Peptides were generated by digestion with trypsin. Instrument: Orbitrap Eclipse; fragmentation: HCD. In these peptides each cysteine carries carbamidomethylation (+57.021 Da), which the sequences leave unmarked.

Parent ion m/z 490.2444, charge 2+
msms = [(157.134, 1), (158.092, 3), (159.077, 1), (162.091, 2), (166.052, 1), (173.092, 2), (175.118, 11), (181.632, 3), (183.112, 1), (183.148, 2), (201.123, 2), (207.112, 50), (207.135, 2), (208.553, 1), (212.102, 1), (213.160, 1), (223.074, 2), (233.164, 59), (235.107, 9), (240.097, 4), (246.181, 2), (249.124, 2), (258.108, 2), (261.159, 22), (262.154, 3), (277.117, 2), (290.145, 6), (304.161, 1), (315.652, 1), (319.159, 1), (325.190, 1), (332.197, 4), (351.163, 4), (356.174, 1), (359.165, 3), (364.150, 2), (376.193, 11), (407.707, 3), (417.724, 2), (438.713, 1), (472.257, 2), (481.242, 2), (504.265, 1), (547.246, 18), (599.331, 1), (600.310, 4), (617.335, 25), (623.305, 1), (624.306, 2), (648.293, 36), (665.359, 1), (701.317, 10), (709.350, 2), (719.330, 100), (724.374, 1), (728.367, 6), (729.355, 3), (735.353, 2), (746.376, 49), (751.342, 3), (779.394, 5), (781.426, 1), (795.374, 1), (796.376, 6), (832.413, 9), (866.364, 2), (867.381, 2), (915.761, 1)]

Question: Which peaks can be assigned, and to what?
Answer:
mz,ion
175.118,y1 +R
290.145,y2 +D
547.246,y5 +GAE
648.293,y6 +T
719.330,y7 +A
832.413,y8 +L
261.159,b2 +FL
332.197,b3 +A
158.092,y1-NH3
701.317,y7-H2O
351.163,y7-H2O++
407.707,y8-H2O++
472.257,b5-H2O
233.164,a2
481.242,precursor-H2O++
159.077,internal TG
173.092,internal AT
240.097,internal GAE-H2O
258.108,internal GAE

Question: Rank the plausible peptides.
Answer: FLATGAEDR
Est. probability: 0.99